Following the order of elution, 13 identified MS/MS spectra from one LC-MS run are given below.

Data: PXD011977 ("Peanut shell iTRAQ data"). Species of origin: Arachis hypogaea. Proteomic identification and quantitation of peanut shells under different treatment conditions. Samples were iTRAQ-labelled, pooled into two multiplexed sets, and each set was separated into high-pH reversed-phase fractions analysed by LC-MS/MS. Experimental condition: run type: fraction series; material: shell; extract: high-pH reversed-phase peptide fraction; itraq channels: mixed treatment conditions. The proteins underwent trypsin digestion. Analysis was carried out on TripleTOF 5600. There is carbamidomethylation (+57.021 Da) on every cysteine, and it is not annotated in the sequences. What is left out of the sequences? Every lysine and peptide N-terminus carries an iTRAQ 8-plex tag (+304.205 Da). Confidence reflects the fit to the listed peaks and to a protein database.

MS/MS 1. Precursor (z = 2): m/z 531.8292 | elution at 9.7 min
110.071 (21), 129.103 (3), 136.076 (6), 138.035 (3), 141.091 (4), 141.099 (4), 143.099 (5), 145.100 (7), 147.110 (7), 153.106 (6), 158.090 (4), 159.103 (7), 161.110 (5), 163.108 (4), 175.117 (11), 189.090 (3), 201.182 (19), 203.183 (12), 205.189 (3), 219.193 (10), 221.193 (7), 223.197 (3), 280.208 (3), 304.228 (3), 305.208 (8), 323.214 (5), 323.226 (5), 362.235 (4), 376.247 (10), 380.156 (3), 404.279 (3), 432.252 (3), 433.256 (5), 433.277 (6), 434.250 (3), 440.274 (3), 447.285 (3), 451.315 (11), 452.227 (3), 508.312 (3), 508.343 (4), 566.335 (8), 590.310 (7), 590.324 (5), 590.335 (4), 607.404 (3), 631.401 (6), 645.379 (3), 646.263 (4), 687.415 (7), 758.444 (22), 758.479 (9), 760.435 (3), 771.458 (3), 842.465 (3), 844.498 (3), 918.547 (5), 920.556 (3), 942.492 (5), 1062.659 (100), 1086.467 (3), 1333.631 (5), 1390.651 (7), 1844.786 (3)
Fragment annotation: 175.117 is y1+ | 432.252 is y4+ | 687.415 is y7+ | 376.247 is b1+ | 631.401 is b4+ | 158.090 is y1-NH3+ | 771.458 is b6-H2O+ | 305.208 is cleaved tag
Candidates, best first:
1) AGVVASVR	high, 90%
Monoisotopic mass: 1061.6500 Da | Mass error: -5.8 ppm | Measured neutral mass: 1061.644 Da

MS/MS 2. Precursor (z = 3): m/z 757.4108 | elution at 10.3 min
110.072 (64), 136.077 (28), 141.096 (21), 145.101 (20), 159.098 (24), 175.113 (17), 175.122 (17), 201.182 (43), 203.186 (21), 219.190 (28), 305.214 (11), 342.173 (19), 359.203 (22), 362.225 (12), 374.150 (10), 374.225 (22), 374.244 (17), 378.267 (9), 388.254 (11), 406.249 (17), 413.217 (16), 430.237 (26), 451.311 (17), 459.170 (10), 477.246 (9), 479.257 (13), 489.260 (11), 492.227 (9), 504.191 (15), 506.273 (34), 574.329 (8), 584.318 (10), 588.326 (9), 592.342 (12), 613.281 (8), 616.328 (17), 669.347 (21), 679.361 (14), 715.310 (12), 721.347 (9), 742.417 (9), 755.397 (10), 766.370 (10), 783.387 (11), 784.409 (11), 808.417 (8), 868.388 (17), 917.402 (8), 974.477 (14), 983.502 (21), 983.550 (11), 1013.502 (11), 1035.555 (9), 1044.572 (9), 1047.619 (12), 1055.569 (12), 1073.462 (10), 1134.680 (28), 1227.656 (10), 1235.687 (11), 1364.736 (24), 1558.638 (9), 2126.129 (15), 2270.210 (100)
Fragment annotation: 175.122 is y1+ | 430.237 is y4+ | 1047.619 is y7+ | 1235.687 is y9+ | 1364.736 is y10+ | 592.342 is b2+ | 679.361 is b3+ | 1035.555 is b6+ | 413.217 is y4-NH3+ | 574.329 is b2-H2O+ | 378.267 is a1+ | 305.214 is cleaved tag
Candidates, best first:
1) TWSQVETSGQKPSAR	high, 90%
Monoisotopic mass: 2269.2276 Da | Mass error: -7.5 ppm | Measured neutral mass: 2269.211 Da

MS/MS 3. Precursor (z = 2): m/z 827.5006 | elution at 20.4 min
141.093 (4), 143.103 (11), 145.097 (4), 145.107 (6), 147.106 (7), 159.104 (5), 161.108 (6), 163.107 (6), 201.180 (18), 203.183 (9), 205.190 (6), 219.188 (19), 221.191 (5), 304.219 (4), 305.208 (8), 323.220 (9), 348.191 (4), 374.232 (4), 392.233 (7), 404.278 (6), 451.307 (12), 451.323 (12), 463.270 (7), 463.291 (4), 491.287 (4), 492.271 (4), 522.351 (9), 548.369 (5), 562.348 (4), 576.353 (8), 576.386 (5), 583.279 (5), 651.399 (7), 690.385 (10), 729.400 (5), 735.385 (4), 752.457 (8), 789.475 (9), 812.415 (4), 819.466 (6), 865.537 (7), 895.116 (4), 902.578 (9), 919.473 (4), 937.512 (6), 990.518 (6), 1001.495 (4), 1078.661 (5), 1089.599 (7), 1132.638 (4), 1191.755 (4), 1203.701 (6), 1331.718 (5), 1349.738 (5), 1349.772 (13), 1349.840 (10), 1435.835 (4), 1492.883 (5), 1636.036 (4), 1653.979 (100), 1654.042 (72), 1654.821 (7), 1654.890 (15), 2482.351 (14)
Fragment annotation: 451.323 is y1+ | 522.351 is y2+ | 651.399 is y3+ | 752.457 is y4+ | 865.537 is y5+ | 1078.661 is y7+ | 1191.755 is y8+ | 463.291 is b2+ | 789.475 is b5+ | 902.578 is b6+ | 1132.638 is b8+ | 1203.701 is b9+ | 548.369 is a3+
Candidates, best first:
1) SAINVLTEAK	high, 90%
Monoisotopic mass: 1652.9922 Da | Mass error: -3.4 ppm | Measured neutral mass: 1652.987 Da

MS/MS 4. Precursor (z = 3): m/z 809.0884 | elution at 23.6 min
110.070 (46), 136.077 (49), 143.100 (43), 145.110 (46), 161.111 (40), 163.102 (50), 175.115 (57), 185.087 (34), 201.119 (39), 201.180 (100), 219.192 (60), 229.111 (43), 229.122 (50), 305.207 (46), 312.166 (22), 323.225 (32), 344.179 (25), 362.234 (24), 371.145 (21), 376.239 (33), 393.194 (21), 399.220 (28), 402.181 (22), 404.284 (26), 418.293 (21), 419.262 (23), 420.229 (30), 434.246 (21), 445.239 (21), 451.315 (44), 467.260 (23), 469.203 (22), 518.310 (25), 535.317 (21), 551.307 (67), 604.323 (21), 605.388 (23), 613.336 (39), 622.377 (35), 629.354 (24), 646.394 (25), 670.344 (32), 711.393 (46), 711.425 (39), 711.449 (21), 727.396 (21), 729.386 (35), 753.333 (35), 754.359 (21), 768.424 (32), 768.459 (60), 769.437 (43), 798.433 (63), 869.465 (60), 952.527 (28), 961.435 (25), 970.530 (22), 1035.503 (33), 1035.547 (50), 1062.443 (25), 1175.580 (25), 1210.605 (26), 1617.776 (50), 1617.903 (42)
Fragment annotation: 711.425 is y7+ | 768.424 is y8+ | 727.396 is b4+ | 798.433 is b5+ | 869.465 is b6+ | 970.530 is b7+ | 535.317 is b2-H2O+
Candidates, best first:
1) FTSSAATTATDADIGPPGVVSR	high, 90%
Monoisotopic mass: 2424.2439 Da | Mass error: -0.2 ppm | Measured neutral mass: 2424.243 Da

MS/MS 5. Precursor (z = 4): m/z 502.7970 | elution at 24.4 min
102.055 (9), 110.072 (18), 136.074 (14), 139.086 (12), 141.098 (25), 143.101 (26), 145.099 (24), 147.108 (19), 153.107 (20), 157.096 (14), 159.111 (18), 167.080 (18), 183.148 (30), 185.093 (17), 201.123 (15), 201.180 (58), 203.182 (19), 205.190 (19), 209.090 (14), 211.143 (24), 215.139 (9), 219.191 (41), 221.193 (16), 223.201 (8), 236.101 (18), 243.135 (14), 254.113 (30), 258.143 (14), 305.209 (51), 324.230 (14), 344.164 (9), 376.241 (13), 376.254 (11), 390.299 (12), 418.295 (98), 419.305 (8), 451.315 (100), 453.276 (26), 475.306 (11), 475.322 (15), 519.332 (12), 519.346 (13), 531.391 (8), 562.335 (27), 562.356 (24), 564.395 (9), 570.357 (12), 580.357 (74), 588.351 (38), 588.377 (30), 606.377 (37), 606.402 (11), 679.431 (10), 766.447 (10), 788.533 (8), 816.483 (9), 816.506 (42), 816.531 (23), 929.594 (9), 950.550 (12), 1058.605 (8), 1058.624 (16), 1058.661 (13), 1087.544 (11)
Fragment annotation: 451.315 is y1+ | 580.357 is y2+ | 679.431 is y3+ | 766.447 is y4+ | 950.550 is y6+ | 418.295 is b1+ | 519.346 is b2+ | 606.377 is b3+ | 816.506 is b5+ | 929.594 is b6+ | 1058.624 is b7+ | 562.356 is y2-H2O+ | 588.377 is b3-H2O+ | 390.299 is a1+ | 102.055 is imm. E | 305.209 is cleaved tag
Candidates, best first:
1) ITSPLLEPSSVEK	very high, 99%
Monoisotopic mass: 2007.1713 Da | Mass error: -6.2 ppm | Measured neutral mass: 2007.159 Da

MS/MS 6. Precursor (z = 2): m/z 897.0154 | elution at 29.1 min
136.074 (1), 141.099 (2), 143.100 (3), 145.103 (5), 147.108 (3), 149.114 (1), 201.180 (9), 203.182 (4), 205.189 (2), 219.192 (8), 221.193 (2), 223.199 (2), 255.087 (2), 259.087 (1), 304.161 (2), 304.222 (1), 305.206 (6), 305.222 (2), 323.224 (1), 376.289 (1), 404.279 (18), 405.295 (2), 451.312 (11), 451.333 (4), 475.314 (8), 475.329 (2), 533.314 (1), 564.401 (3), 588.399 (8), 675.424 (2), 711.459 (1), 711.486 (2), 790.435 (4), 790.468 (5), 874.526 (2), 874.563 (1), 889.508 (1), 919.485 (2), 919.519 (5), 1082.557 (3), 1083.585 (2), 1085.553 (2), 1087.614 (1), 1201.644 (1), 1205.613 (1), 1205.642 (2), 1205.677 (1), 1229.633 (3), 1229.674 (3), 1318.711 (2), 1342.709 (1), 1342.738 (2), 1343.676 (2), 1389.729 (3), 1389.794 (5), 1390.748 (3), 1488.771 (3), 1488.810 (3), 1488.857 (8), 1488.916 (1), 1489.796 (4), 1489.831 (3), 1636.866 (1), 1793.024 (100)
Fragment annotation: 451.312 is y1+ | 564.401 is y2+ | 711.459 is y3+ | 874.526 is y4+ | 1205.642 is y7+ | 1318.711 is y8+ | 1389.729 is y9+ | 404.279 is b1+ | 475.314 is b2+ | 588.399 is b3+ | 675.424 is b4+ | 790.468 is b5+ | 919.519 is b6+ | 1082.557 is b7+ | 1229.633 is b8+ | 1342.709 is b9+ | 376.289 is a1+ | 1793.024 is precursor+ | 136.074 is imm. Y
Candidates, best first:
1) VALSDEYFIK	very high, 99%
Monoisotopic mass: 1792.0232 Da | Mass error: -3.9 ppm | Measured neutral mass: 1792.016 Da

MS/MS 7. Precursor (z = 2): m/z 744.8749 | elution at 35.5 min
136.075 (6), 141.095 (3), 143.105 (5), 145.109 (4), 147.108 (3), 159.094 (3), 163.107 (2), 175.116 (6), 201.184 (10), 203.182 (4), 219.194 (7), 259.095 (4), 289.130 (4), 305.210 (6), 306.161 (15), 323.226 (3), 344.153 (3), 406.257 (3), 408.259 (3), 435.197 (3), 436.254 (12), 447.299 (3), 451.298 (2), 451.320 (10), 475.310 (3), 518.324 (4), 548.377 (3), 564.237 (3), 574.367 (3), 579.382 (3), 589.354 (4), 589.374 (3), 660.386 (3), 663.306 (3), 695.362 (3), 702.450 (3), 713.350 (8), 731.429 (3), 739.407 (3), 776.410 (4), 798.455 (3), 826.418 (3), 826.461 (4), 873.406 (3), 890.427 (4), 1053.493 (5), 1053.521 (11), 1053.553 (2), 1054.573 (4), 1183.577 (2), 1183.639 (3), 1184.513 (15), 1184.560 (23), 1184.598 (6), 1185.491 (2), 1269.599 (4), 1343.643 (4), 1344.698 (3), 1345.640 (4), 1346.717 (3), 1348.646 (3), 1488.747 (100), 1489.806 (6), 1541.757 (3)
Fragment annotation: 175.116 is y1+ | 306.161 is y2+ | 435.197 is y3+ | 564.237 is y4+ | 663.306 is y5+ | 890.427 is y7+ | 1053.493 is y8+ | 436.254 is b1+ | 713.350 is b3+ | 826.418 is b4+ | 1183.577 is b7+ | 289.130 is y2-NH3+ | 873.406 is y7-NH3+ | 408.259 is a1+ | 136.075 is imm. Y | 305.210 is cleaved tag
Candidates, best first:
1) MYNLVEEMR	very high, 99%
Monoisotopic mass: 1487.7419 Da | Mass error: -4.5 ppm | Measured neutral mass: 1487.735 Da

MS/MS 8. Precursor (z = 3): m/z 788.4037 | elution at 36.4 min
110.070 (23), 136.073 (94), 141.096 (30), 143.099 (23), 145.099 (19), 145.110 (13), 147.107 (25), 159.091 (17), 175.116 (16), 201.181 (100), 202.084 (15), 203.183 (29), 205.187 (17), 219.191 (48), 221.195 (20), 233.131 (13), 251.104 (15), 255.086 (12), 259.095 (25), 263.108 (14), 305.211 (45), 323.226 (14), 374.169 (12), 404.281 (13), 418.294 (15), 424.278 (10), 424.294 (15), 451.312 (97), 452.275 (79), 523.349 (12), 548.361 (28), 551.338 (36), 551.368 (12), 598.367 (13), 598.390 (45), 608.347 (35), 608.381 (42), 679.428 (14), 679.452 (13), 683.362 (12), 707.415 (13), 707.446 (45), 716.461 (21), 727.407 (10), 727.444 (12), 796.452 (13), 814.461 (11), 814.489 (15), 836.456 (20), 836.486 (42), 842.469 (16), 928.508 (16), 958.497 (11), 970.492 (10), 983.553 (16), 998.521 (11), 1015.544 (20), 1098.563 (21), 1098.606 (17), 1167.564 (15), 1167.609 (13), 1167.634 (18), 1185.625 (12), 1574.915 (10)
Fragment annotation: 451.312 is y1+ | 598.390 is y2+ | 814.461 is y4+ | 928.508 is y5+ | 1015.544 is y6+ | 452.275 is b1+ | 608.381 is b3+ | 707.446 is b4+ | 836.486 is b5+ | 983.553 is b6+ | 1098.563 is b7+ | 1185.625 is b8+ | 796.452 is y4-H2O+ | 998.521 is y6-NH3+ | 1167.609 is b8-H2O+ | 424.278 is a1+ | 523.349 is a2+ | 679.452 is a4+ | 136.073 is imm. Y
Candidates, best first:
1) FVGVEFDSYSNSEFK	very high, 99%
Monoisotopic mass: 2362.1943 Da | Mass error: -2.1 ppm | Measured neutral mass: 2362.189 Da

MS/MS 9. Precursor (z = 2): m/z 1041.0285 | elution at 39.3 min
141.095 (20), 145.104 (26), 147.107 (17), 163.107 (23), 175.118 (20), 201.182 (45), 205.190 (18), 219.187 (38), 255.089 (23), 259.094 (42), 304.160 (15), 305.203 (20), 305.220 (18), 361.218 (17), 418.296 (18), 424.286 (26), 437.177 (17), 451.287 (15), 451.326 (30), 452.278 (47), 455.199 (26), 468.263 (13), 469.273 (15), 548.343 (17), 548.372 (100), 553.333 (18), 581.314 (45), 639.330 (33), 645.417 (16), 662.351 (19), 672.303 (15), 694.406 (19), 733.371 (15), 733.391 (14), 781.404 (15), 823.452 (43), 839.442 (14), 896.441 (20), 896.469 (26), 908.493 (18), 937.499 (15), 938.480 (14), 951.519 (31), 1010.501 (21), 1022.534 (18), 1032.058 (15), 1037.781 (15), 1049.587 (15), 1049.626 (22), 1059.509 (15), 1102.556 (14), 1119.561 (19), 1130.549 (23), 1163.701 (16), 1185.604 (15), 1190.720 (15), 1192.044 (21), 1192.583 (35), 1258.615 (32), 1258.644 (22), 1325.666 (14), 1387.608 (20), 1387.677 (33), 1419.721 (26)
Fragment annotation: 175.118 is y1+ | 361.218 is y3+ | 662.351 is y6+ | 733.391 is y7+ | 896.441 is y8+ | 1059.509 is y9+ | 1130.549 is y10+ | 1258.615 is y11+ | 452.278 is b1+ | 581.314 is b2+ | 694.406 is b3+ | 823.452 is b4+ | 951.519 is b5+ | 1022.534 is b6+ | 1185.604 is b7+ | 1419.721 is b9+ | 424.286 is a1+ | 553.333 is a2+
Candidates, best first:
1) FELEQAYYATAESVR	very high, 99%
Monoisotopic mass: 2080.0420 Da | Mass error: +0.2 ppm | Measured neutral mass: 2080.042 Da

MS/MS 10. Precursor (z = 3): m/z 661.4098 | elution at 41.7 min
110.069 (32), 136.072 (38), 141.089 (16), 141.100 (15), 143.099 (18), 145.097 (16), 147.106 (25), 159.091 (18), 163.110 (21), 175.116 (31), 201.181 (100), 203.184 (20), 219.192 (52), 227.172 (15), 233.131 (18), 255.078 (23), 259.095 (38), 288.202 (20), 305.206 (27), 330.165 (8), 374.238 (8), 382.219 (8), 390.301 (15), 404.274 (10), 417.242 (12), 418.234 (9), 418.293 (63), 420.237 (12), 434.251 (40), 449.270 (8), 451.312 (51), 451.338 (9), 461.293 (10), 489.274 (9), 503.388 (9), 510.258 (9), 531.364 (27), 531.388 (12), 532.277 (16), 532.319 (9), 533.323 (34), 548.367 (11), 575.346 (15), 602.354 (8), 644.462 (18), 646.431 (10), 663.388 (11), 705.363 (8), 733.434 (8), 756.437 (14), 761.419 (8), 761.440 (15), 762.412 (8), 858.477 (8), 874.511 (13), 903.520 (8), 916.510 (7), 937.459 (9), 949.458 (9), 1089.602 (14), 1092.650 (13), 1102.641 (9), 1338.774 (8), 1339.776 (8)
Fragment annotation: 175.116 is y1+ | 288.202 is y2+ | 417.242 is y3+ | 532.277 is y4+ | 1092.650 is y7+ | 1338.774 is y9+ | 418.293 is b1+ | 531.388 is b2+ | 644.462 is b3+ | 390.301 is a1+ | 503.388 is a2+ | 1339.776 is y9+ 13C
Candidates, best first:
1) ILIFVAGKDELR	very high, 99%
Monoisotopic mass: 1981.2186 Da | Mass error: -5.5 ppm | Measured neutral mass: 1981.208 Da

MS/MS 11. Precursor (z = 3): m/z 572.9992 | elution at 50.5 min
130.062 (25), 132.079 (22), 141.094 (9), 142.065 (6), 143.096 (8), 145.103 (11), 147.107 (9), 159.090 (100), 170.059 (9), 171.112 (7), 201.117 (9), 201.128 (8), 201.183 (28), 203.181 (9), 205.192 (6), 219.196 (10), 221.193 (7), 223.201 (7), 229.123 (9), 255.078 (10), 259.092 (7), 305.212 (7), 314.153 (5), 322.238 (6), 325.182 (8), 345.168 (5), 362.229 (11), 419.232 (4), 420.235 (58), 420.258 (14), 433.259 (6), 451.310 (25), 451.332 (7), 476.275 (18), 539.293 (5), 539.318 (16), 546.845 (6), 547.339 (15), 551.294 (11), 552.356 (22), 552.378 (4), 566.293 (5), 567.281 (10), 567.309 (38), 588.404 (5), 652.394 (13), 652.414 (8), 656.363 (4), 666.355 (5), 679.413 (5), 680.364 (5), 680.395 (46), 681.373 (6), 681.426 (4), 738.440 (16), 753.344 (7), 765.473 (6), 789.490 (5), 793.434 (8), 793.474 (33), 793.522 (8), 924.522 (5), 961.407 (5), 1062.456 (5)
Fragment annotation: 451.310 is y1+ | 552.356 is y2+ | 738.440 is y3+ | 924.522 is y4+ | 433.259 is y7+++ | 420.235 is b1+ | 567.309 is b2+ | 680.395 is b3+ | 793.474 is b4+ | 539.318 is a2+ | 652.394 is a3+ | 765.473 is a4+ | 159.090 is imm. W | 305.212 is cleaved tag
Candidates, best first:
1) DFLLWWTK	very high, 99%
Monoisotopic mass: 1715.9860 Da | Mass error: -6.0 ppm | Measured neutral mass: 1715.976 Da

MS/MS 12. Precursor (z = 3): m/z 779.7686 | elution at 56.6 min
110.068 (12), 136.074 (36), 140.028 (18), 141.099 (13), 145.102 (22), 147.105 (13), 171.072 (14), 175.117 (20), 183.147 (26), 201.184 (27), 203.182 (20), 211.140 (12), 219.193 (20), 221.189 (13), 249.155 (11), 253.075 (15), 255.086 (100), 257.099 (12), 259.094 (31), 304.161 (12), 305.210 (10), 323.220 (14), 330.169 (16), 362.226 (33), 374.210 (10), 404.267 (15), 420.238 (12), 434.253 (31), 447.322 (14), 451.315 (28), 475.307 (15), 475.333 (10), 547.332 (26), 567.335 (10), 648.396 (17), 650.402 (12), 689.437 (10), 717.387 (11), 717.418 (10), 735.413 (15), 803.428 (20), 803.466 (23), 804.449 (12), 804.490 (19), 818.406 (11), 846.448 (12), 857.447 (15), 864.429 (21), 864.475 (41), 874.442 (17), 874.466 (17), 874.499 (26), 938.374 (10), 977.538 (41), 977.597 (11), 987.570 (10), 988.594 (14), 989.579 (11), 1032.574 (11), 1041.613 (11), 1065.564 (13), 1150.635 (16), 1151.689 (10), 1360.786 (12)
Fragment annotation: 175.117 is y1+ | 803.428 is y7+ | 874.466 is y8+ | 1150.635 is y10+ | 434.253 is b1+ | 547.332 is b2+ | 735.413 is b4+ | 977.538 is b6+ | 857.447 is y8-NH3+ | 846.448 is b5-H2O+ | 136.074 is imm. Y | 305.210 is cleaved tag
Candidates, best first:
1) EITSELPIYLANSLNSLR	very high, 99%
Monoisotopic mass: 2336.2894 Da | Mass error: -2.3 ppm | Measured neutral mass: 2336.284 Da

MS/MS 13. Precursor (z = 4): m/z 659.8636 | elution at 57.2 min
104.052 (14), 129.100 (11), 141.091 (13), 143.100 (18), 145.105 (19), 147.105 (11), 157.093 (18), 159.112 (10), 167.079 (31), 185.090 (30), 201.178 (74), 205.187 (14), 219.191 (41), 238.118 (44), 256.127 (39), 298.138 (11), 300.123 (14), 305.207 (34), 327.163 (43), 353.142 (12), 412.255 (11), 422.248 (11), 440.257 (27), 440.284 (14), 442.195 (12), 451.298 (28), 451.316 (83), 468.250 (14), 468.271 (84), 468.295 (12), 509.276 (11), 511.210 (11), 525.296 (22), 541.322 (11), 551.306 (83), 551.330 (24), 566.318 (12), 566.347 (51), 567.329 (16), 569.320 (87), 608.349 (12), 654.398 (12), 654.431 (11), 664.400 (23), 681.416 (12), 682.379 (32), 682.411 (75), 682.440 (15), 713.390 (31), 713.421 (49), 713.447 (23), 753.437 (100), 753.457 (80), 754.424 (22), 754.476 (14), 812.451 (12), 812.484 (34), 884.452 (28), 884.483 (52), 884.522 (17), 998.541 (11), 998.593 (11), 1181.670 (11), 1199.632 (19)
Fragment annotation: 451.316 is y1+ | 566.347 is y2+ | 713.421 is y3+ | 812.484 is y4+ | 998.593 is y6+ | 468.271 is b1+ | 569.320 is b2+ | 682.411 is b3+ | 753.437 is b4+ | 884.483 is b5+ | 1199.632 is b8+ | 551.306 is b2-H2O+ | 664.400 is b3-H2O+ | 440.284 is a1+ | 541.322 is a2+ | 104.052 is imm. M
Candidates, best first:
1) YTIAMLSDPSAALSVVFDK	very high, 99%
Monoisotopic mass: 2635.4392 Da | Mass error: -5.3 ppm | Measured neutral mass: 2635.425 Da